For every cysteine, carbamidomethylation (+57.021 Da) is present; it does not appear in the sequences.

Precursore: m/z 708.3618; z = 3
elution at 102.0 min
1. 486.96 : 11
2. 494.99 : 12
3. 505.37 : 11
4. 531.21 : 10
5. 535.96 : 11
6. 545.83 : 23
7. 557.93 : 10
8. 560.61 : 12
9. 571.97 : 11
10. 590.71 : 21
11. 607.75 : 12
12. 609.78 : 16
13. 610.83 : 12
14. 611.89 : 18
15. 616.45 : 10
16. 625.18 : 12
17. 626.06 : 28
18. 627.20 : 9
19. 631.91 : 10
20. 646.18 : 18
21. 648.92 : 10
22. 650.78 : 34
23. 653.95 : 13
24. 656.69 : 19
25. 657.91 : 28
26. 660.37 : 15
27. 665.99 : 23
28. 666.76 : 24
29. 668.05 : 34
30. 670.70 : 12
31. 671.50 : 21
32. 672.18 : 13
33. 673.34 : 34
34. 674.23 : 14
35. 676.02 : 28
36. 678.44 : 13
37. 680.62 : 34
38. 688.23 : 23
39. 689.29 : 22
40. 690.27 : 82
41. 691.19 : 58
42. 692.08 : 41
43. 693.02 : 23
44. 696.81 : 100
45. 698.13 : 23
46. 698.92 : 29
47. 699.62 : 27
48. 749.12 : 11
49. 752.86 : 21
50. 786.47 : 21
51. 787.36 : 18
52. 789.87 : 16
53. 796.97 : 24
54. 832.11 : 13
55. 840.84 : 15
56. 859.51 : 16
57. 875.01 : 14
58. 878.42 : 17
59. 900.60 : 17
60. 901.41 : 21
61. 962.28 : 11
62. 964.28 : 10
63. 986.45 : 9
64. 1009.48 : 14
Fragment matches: 531.21 -> b6, 557.93 -> b12(2+), 673.34 -> b8, 674.23 -> b8 iso1, 786.47 -> b9, 789.87 -> b16(2+), 796.97 -> y15(2+), 875.01 -> b18(2+), 878.42 -> y8, 900.60 -> b10, 1009.48 -> y9
Best candidate: SGSEGIAAINTIMSVM[Oxidation]GIDLK - 0.90
Theoretical neutral mass: 2122.0650 Da | Precursor mass error: -0.7 ppm | Matched intensity: 14% | Bond coverage: 8 of 20 | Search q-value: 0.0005 | Neutral mass: 2122.064 Da | Residues the ladder does not order: S1-I6, T11-I12, S14-M16, G17-I18, D19-K21

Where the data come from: Digestion enzyme: trypsin. The fragmentation method was CID. Expect fragment mass errors of up to 0.5 m/z.